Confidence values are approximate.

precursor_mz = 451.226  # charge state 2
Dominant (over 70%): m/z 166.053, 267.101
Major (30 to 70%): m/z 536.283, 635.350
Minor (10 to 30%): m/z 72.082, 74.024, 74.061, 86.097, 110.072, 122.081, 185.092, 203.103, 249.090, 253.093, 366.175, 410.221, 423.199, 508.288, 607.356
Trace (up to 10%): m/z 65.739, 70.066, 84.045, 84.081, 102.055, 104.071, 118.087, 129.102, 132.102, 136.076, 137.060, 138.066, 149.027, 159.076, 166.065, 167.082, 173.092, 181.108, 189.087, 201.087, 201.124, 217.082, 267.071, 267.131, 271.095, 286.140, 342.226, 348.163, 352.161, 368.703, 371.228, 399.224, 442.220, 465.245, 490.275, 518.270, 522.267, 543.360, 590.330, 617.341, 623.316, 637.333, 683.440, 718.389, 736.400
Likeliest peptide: DGLHLVTM[Oxidation]
Match confidence: 80%
Neutral mass: 900.437 Da
Peaks accounted for:
y1	166.053
y2	267.101
b3	286.140
b4	423.199
b5	536.283
b6	635.350
b7	736.400
b7(2+)	368.703
y1-64	102.055
y2-64	203.103
y2-18	249.090
y3-18	348.163
b5-18	518.270
b6-18	617.341
b7-18	718.389
a5	508.288
a6	607.356
parent-18(2+)	442.220
int. VT	201.124
imm(V)	72.082
imm(T)	74.061
imm(L/I)	86.097
imm(H)	110.072

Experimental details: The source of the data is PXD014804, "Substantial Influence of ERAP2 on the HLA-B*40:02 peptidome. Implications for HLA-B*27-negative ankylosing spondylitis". Organism(s): Homo sapiens. HLA class I peptides immunopurified from 1x10^9 cells with W6/32 antibody, eluted with 1% TFA, 5 kDa filtered; Reprosil C18-Aqua capillary column, 180 min 7-40% acetonitrile gradient, Q Exactive Plus data-dependent MS/MS. Sample conditions: strain: HMy2.C1R transfected with HLA-B*40:02; material: B lymphoblastoid cells; extract: HLA class I-bound peptides (W6/32 immunoaffinity, acid elution). Sample preparation did not include digestion with a protease. The method of fragmentation was HCD.